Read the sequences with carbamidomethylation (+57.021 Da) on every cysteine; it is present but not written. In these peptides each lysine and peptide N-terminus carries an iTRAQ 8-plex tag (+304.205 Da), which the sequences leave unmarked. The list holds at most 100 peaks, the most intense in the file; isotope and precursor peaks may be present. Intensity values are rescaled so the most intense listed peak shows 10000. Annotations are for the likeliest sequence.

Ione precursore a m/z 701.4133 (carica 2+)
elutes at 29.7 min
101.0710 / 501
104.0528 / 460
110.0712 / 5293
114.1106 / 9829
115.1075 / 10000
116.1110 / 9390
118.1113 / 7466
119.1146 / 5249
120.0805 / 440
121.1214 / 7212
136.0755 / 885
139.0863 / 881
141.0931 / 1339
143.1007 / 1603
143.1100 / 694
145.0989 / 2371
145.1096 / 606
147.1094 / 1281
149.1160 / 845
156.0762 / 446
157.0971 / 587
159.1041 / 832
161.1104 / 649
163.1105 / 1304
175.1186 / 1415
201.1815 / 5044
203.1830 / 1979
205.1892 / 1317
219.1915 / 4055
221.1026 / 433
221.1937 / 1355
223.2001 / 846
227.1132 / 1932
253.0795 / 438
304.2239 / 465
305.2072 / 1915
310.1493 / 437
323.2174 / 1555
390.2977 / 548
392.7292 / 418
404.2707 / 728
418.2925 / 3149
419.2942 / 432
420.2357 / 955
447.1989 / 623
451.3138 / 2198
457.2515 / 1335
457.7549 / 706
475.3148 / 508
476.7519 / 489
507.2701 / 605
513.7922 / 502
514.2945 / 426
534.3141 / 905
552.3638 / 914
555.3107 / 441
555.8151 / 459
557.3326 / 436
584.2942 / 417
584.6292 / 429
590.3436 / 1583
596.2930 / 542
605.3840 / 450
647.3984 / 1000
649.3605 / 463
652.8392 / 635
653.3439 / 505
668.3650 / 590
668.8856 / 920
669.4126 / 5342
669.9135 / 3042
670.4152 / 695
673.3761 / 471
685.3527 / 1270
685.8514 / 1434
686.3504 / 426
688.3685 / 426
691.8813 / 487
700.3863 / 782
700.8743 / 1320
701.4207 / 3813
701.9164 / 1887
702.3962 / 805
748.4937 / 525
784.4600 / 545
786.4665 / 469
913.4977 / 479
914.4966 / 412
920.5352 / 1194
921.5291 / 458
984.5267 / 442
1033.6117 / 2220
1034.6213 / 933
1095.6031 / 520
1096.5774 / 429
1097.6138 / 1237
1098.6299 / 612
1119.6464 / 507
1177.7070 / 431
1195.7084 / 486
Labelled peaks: 451.3138: y1 +K, 552.3638: y2 +T, 984.5267: y6, 418.2925: b1 +I, 475.3148: b2 +G, 590.3436: b3 +D, 920.5352: y6-CH4SO, 673.3761: b4-CH4SO, 786.4665: b5-CH4SO, 390.2977: a1, 669.4126: parent-CH4SO 2+, 104.0528: M immonium, 114.1106: tag reporter, 115.1075: tag reporter, 116.1110: tag reporter, 118.1113: tag reporter, 119.1146: tag reporter, 121.1214: tag reporter, 419.2942: b1 13C, 669.9135: parent-CH4SO 2+ 13C, 670.4152: parent-CH4SO 2+ 13C2
Call: IGDM[+15.9949]ITK
Estimated probability: 90%
Mods: oxidation on M4
Theoretical neutral mass: 1400.8159 Da
Error: -2.7 ppm
Bond coverage: 5 of 6
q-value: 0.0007
Measured neutral mass: 1400.812 Da
Residues the ladder does not order: M4-I5

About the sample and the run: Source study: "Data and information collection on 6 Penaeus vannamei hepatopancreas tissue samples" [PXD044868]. Sample: Penaeus vannamei. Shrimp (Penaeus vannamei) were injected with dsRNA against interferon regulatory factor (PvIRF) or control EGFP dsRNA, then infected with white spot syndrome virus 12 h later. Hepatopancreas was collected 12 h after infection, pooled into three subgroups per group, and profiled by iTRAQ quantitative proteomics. Recorded for this sample: material: hepatopancreas; treatment: white spot syndrome virus infection; time: 12 h post infection. Enzyme used for proteolysis: trypsin. Data were collected on Q Exactive HF.